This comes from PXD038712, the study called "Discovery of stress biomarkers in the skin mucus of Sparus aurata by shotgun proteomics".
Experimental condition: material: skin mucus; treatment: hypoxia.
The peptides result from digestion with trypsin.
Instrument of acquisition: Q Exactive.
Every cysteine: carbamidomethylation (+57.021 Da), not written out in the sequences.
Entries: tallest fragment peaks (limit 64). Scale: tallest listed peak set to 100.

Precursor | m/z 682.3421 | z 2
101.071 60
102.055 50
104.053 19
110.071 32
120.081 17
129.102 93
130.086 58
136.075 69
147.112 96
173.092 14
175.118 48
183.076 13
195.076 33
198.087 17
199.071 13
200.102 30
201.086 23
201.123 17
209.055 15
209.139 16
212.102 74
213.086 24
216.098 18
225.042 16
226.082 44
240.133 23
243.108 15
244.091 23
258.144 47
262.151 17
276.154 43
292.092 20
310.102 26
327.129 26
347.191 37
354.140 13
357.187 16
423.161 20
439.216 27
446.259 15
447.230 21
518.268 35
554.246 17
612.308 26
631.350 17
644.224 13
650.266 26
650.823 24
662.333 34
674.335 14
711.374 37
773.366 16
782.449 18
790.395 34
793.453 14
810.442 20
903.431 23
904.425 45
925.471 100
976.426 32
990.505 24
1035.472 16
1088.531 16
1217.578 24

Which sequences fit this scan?
RAEPSAVVDYEK, 90%

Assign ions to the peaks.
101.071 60 ?
102.055 50 imm. E
104.053 19 ?
110.071 32 ?
120.081 17 ?
129.102 93 y1-H2O
130.086 58 y1-NH3
136.075 69 imm. Y
147.112 96 y1
173.092 14 ?
175.118 48 ?
183.076 13 ?
195.076 33 ?
198.087 17 ?
199.071 13 ?
200.102 30 ?
201.086 23 ?
201.123 17 ?
209.055 15 ?
209.139 16 ?
212.102 74 ?
213.086 24 ?
216.098 18 ?
225.042 16 ?
226.082 44 ?
240.133 23 ?
243.108 15 ?
244.091 23 ?
258.144 47 y2-H2O
262.151 17 ?
276.154 43 y2
292.092 20 ?
310.102 26 ?
327.129 26 ?
347.191 37 b7-H2O++
354.140 13 ?
357.187 16 b3
423.161 20 ?
439.216 27 y3
446.259 15 ?
447.230 21 ?
518.268 35 ?
554.246 17 y4
612.308 26 b6
631.350 17 ?
644.224 13 ?
650.266 26 ?
650.823 24 ?
662.333 34 ?
674.335 14 ?
711.374 37 b7
773.366 16 ?
782.449 18 a8
790.395 34 ?
793.453 14 ?
810.442 20 b8
903.431 23 ?
904.425 45 ?
925.471 100 b9
976.426 32 ?
990.505 24 ?
1035.472 16 ?
1088.531 16 b10
1217.578 24 b11

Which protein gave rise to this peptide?
Annexin (ANXA2, A0A671Y5T0), residues 186 to 197.

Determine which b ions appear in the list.
b3, b6, b7, b8, b9, b10 and b11.